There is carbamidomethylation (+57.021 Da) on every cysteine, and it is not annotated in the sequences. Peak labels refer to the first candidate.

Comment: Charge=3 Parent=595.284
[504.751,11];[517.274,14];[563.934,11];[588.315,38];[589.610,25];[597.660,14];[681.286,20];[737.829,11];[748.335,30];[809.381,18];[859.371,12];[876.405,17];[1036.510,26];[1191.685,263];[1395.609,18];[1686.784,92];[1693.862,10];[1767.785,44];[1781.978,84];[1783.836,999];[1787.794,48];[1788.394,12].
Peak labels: 517.274 (y4+) | 588.315 (y5+) | 589.610 (precursor-NH3+++) | 681.286 (b6+) | 748.335 (y6+) | 809.381 (b7+) | 859.371 (y7-NH3+) | 876.405 (y7+) | 1036.510 (b9+) | 1686.784 (y14+) | 1783.836 (precursor+)
Candidates:
1. PPDQQDKVQCAEVNR	confident
Modifications: only the fixed ones
Chemical formula: C72H118N24O27S
Matched intensity: 71%
Bond coverage: 7 of 14
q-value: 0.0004
Measured neutral mass: 1782.830 Da

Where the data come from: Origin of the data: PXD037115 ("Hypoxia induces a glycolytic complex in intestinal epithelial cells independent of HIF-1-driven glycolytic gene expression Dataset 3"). The analysed material came from Homo sapiens. Recorded for this sample: strain: Caco-2; material: cells. Digest: trypsin. The instrument was Q Exactive. Multiply charged fragments may be listed at their singly charged m/z, since the data were charge-deconvoluted.